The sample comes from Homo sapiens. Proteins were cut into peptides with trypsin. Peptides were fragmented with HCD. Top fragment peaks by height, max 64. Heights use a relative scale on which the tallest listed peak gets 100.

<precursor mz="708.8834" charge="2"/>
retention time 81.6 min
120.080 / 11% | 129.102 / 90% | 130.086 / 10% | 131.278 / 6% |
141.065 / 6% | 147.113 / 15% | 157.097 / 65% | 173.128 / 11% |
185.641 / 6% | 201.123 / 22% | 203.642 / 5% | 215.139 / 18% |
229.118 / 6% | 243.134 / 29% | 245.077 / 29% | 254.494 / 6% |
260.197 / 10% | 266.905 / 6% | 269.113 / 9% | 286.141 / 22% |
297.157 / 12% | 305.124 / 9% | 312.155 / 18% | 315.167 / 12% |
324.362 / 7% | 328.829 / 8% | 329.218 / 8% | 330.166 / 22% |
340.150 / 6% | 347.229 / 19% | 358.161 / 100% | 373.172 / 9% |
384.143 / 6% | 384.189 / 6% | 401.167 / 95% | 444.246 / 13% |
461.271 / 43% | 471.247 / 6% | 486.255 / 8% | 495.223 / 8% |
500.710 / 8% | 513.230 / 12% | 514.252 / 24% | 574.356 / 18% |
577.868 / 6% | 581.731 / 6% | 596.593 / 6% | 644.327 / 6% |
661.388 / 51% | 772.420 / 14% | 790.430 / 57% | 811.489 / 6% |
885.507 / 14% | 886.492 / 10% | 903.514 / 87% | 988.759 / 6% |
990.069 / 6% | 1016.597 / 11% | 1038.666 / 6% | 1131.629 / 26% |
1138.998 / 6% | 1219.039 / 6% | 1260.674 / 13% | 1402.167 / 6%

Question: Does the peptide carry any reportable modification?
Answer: Yes, the peptide bears carbamylation on the N-terminus.

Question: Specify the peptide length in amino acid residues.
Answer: Its length is 12 residues.

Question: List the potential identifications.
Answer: (carb)-LEDILESINSIK
Posterior probability: 99%

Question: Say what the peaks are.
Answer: a1 = 129.10 | y1-NH3 = 130.09 | y1 = 147.11 | b1 = 157.10 | internal-SI-CO = 173.13 | internal-SI = 201.12 | internal-LE-CO = 215.14 | internal-DI = 229.12 | internal-LE = 243.13 | internal-ED = 245.08 | y2 = 260.20 | b2 = 286.14 | internal-SIN-H2O = 297.16 | internal-LES-H2O = 312.16 | internal-SIN = 315.17 | y3-H2O = 329.22 | internal-LES = 330.17 | internal-EDI-H2O = 340.15 | y3 = 347.23 | internal-EDI = 358.16 | a3 = 373.17 | b3 = 401.17 | y4-NH3 = 444.25 | y4 = 461.27 | internal-EDIL = 471.25 | a4 = 486.26 | b4 = 514.25 | y5 = 574.36 | y6 = 661.39 | y7-H2O = 772.42 | y7 = 790.43 | y8-H2O = 885.51 | y8-NH3 = 886.49 | y8 = 903.51 | y9 = 1016.60 | y10 = 1131.63 | y11 = 1260.67

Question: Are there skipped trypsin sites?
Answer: No, none.

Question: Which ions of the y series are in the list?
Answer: y1, y2, y3, y4, y5, y6, y7, y8, y9, y10 and y11.

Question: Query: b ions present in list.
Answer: b1, b2, b3 and b4.

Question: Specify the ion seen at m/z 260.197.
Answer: The ion y2 accounts for m/z 260.197: the last 2 residues (IK), charge 1+.